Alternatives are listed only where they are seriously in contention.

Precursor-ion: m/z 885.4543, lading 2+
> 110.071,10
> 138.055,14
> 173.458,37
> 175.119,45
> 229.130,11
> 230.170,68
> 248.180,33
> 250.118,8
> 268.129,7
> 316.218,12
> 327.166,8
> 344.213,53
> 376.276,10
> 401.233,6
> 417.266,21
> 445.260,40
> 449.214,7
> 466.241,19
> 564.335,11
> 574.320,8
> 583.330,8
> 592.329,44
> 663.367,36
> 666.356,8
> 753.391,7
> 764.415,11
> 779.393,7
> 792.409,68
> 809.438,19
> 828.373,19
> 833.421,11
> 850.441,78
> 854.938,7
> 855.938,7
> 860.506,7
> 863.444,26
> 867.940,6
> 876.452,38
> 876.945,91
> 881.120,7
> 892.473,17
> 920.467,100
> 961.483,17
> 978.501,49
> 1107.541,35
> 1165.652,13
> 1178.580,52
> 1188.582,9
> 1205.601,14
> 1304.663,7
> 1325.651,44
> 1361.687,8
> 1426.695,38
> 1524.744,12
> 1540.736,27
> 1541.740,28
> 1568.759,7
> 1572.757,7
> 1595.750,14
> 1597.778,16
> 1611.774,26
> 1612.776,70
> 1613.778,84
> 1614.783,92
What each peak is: 175.12 (y1 +R), 466.24 (y4 +GYA), 666.36 (y6 +TV), 753.39 (y7 +S), 850.44 (y8 +P), 978.50 (y9 +Q), 1107.54 (y10 +E), 1178.58 (y11 +A), 1325.65 (y12 +F), 1426.70 (y13 +T), 344.21 (b1 +(tmt)-N), 445.26 (b2 +T), 592.33 (b3 +F), 663.37 (b4 +A), 792.41 (b5 +E), 920.47 (b6 +Q), 1205.60 (b9 +PST), 1304.66 (b10 +V), 1361.69 (b11 +G), 1524.74 (b12 +Y), 229.13 (y2-NH3), 449.21 (y4-NH3), 833.42 (y8-NH3), 574.32 (b3-H2O), 1188.58 (b9-NH3), 316.22 (a1), 417.27 (a2), 564.34 (a3), 764.42 (a5), 892.47 (a6), 876.45 (precursor-H2O^2), 876.95 (precursor-NH3^2), 230.17 (whole tag)
Likeliest peptide: (tmt)-NTFAEQPSTVGYAR 0.99
Molecular formula: C75[13C]4H121N20[15N]O25
Monoisotopic mass: 1768.8947 Da
Cleavages seen: 13 of 13
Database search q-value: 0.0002
Source protein: Mitochondrial 2-oxodicarboxylate carrier (SLC25A21, Q9BQT8)
Species: Homo sapiens

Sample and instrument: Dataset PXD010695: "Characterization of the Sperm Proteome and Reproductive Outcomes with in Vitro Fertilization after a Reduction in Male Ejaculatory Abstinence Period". Organism of origin: Homo sapiens. Conditions of this sample: material: sperm from semen; clinical group: normal. enzyme=trypsin. Fragmentation: HCD; instrument: Orbitrap Fusion.